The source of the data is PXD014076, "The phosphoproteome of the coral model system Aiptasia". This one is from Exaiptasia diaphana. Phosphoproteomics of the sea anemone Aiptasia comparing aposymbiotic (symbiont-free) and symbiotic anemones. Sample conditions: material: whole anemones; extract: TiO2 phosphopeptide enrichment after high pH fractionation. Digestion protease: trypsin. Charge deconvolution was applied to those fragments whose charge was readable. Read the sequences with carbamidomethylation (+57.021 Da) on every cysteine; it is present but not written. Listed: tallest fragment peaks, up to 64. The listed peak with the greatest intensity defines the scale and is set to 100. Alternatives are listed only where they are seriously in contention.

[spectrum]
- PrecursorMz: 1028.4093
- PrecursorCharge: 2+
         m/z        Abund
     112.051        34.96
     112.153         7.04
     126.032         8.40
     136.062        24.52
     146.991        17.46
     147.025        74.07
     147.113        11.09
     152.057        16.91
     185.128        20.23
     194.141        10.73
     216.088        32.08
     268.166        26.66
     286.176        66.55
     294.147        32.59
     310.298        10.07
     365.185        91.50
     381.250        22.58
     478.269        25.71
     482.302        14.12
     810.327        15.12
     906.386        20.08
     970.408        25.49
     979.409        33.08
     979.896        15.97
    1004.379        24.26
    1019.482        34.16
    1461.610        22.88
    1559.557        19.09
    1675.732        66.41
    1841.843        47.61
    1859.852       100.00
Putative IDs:
1) LATLT[+79.9663]DDELS[+79.9663]DDEIAM[+15.9949]K - 98%
Modifications: phosphorylation on T5, phosphorylation on S10 and oxidation on M16 | Chemical formula: C78H132N18O40P2S | Mass error: -0.2 ppm | Matched intensity: 36% | Backbone bonds with an ion: 7 of 16 | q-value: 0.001 | Source protein: Lysine-specific histone demethylase 1 (A0A913YH46) | Protein's organism: Exaiptasia diaphana | Observed mass: 2054.804 Da | Residues the ladder does not order: L1-A2, L4-D7, E8-E13
Marked peaks: 365.19 y3, 286.18 b3, 294.15 y2, 268.17 b3-H2O, 478.27 y4, 381.25 b4-H2O, 185.13 b2, 906.39 y8-H3PO4, 810.33 b7, 482.30 b5-H3PO4, 147.11 y1